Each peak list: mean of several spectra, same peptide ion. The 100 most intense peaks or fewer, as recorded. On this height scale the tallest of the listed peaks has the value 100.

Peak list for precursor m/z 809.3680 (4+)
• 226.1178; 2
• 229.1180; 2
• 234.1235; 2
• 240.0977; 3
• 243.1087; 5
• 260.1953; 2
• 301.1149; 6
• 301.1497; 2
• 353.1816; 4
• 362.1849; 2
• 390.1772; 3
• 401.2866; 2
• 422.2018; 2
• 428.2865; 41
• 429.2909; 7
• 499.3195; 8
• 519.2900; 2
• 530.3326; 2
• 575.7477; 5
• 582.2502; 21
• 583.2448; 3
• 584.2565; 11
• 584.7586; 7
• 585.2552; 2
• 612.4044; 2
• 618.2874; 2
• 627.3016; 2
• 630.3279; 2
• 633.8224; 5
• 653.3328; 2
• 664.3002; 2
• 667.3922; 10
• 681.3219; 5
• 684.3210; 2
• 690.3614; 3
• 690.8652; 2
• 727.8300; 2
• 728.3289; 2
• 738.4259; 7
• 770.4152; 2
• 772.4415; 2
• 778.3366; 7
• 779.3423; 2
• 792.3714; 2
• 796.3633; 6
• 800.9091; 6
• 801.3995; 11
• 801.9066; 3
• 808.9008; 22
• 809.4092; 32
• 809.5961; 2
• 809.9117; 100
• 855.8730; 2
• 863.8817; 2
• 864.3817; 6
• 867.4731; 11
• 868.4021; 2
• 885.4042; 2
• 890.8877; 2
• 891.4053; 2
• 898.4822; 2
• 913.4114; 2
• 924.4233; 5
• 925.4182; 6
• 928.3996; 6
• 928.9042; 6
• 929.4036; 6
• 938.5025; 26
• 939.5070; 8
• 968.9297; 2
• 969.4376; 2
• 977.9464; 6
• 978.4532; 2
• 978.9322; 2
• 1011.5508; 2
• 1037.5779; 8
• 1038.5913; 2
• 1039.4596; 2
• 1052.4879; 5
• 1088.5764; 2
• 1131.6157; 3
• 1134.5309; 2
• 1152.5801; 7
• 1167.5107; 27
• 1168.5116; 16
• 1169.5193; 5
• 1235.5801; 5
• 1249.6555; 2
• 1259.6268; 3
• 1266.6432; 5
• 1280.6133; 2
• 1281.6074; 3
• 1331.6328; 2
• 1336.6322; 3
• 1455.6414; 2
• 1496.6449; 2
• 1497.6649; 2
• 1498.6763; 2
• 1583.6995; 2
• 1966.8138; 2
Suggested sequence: GANFDKYAGQDIVSNASC(cam)TTNC(gsh)LAPLAK - almost certain, 99%
Matched intensity: 38% | Cleavages seen: 16 of 27
Identified fragments: 428.29 [y4]; 1167.51 [b11]; 1168.51 [b11 isotope]; 584.26 [b11^2+]; 499.32 [y5]; 429.29 [y4 isotope]; 584.76 [b11^2+ isotope]; 778.34 [b7-H2O]; 796.36 [b7]; 301.11 [int. GQD]; 928.40 [y15^2+]; 929.40 [y15^2+ 2nd isotope]; 928.90 [y15^2+ isotope]; 977.95 [y16^2+]; 1169.52 [b11 2nd isotope]; 243.11 [b3]; 1052.49 [b10]; 924.42 [b9]; 1235.58 [y9]; 575.75 [b11-NH3^2+]; 681.32 [b13-H2O^2+]; 390.18 [b4]; 1281.61 [b12 isotope]; 1336.63 [y10]; 1497.66 [y11 isotope]; 301.15 [int. VSN]; 585.26 [b11^2+ 2nd isotope]; 618.29 [y9^2+]; 1280.61 [b12]; 1583.70 [y12]; 1496.64 [y11]; 969.44 [y16-H2O^2+ isotope]; 612.40 [y6]; 978.45 [y16^2+ isotope]; 779.34 [b7-H2O isotope]; 792.37 [y12^2+]; 968.93 [y16-H2O^2+]; 1498.68 [y11 2nd isotope]; 1134.53 [y8]; 362.18 [a4]

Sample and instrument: This sample is of Escherichia coli origin. Ions fragmented via HCD.